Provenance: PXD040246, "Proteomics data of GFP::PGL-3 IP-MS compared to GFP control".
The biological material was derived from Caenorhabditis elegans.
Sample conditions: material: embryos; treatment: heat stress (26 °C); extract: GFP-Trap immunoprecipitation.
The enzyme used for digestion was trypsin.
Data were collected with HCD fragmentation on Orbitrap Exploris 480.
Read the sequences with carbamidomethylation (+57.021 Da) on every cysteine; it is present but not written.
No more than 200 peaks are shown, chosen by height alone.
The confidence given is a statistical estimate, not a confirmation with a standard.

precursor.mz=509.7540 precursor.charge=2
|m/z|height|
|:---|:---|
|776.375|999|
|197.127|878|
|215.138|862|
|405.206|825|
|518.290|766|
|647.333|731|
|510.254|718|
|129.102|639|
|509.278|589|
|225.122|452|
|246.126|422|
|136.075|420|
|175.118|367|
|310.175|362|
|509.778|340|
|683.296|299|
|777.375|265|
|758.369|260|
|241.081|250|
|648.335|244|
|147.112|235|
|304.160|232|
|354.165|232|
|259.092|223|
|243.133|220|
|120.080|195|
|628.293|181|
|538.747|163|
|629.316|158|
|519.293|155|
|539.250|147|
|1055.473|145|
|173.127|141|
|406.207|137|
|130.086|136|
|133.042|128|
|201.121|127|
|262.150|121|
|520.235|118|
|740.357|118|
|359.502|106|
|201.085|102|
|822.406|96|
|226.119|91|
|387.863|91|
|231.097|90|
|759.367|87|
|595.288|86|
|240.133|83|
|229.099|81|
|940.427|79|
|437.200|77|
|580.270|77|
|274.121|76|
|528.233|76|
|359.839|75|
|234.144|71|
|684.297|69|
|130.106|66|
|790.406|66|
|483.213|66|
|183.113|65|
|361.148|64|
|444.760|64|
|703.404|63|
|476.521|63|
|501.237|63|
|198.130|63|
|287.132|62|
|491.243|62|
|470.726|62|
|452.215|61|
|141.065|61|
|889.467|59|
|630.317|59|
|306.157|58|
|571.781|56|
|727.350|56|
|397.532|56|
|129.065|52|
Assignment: ELEELTER
Reliability: very high
Modifications: none; Error: -4.3 ppm; Share of listed intensity explained: 46%; Neutral mass: 1017.493 Da; Order not shown by the fragments: none
Assignments: 175.12 = y1 +R; 304.16 = y2 +E; 405.21 = y3 +T; 518.29 = y4 +L; 647.33 = y5 +E; 776.38 = y6 +E; 889.47 = y7 +L; 243.13 = b2 +EL; 287.13 = y2-NH3; 629.32 = y5-H2O; 758.37 = y6-H2O; 225.12 = b2-H2O; 354.17 = b3-H2O; 215.14 = a2; 501.24 = p-NH3(2+); 231.10 = int TE; 241.08 = int EE-H2O; 259.09 = int EE; 406.21 = y3+i; 519.29 = y4+i; 630.32 = y5-H2O+i; 648.34 = y5+i; 759.37 = y6-H2O+i; 777.38 = y6+i